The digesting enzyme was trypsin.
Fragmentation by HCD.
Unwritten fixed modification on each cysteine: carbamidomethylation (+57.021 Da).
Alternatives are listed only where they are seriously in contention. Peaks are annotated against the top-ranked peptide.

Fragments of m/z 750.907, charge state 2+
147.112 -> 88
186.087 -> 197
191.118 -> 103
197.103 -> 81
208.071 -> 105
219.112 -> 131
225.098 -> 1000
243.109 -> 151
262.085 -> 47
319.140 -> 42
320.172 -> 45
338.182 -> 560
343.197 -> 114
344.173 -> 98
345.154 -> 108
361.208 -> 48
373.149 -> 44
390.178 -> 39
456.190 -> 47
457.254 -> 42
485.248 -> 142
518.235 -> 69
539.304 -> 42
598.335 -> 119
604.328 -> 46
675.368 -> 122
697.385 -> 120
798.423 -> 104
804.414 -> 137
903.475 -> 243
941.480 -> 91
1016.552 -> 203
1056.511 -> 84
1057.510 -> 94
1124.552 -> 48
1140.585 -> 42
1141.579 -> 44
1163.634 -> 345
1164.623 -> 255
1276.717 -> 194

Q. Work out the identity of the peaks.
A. 147.112 y1 +K; 604.328 y5; 675.368 y6 +A; 804.414 y7 +E; 903.475 y8 +V; 1016.552 y9 +L; 1163.634 y10 +F; 1276.717 y11 +L; 225.098 b2 +SH; 338.182 b3 +L; 485.248 b4 +F; 598.335 b5 +L; 1140.585 b10; 320.172 b3-H2O; 197.103 a2; 457.254 a4; 186.087 AN internal; 1141.579 b10 isotope

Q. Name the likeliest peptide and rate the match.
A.
- SHLFLVEANETLK (confidence 0.99)

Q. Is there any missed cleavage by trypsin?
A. Count: 0.

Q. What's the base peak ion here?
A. Peak m/z 225.098 -> b2: the first 2 residues (SH), charge 1+.

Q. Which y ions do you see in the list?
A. y1, y5, y6, y7, y8, y9, y10 and y11.

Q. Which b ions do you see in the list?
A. b2, b3, b4, b5 and b10.